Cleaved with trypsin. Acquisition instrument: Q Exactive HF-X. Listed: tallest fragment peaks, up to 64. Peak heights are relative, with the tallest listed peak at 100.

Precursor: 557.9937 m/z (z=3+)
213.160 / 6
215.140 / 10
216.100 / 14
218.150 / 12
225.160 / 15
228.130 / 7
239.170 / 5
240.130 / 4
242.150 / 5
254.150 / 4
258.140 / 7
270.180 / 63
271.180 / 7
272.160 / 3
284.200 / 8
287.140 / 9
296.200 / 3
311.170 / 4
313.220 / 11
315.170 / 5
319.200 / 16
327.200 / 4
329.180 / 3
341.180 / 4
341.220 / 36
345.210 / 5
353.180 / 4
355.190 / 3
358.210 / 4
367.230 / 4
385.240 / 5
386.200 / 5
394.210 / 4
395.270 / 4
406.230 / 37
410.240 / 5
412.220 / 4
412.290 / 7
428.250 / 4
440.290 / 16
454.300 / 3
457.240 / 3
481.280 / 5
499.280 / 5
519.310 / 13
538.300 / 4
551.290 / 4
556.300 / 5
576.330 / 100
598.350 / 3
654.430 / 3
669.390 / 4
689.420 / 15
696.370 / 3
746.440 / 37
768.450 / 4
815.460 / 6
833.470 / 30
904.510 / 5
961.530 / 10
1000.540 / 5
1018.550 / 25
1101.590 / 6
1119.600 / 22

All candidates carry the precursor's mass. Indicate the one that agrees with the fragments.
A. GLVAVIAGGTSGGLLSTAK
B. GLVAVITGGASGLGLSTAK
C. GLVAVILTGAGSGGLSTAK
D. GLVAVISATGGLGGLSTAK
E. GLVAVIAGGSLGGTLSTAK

GLVAVITGGASGLGLSTAK, option B. b and y ions matched in the spectrum: 12 for A, 18 for B, 9 for C, 11 for D and 8 for E.

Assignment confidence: 99%
Explained peaks: [(576.330, "y6"), (270.180, "b3"), (746.440, "y8"), (406.230, "y4"), (341.220, "b4"), (833.470, "y9"), (1018.550, "y12"), (1119.600, "y13"), (319.200, "y3"), (440.290, "b5"), (689.420, "y7"), (216.100, "int. TGG"), (519.310, "y5"), (218.150, "y2"), (215.140, "int. IT"), (961.530, "y11"), (412.290, "a5"), (213.160, "int. LV"), (1101.590, "y13-H2O"), (815.460, "y9-H2O"), (904.510, "y10"), (1000.540, "y12-H2O"), (345.210, "y7²⁺"), (254.150, "int. ITG-H2O"), (551.290, "y13-H2O²⁺"), (768.450, "b9"), (272.160, "int. ITG"), (329.180, "int. ITGG"), (654.430, "b7")]